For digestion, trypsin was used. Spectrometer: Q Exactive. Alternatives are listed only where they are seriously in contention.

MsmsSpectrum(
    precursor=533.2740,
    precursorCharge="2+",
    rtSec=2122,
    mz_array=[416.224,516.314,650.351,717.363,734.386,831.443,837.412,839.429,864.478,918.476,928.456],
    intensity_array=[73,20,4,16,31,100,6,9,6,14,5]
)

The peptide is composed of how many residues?
8 residues in total.

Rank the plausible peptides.
* FSPW[+31.9898]EIVR, probability 0.90

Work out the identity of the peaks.
831.443 (y6), 416.224 (y6++), 734.386 (y5), 516.314 (y4), 717.363 (y5-NH3), 918.476 (y7)

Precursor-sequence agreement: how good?
The calculated m/z is 533.2718, so the error is +4.1 ppm.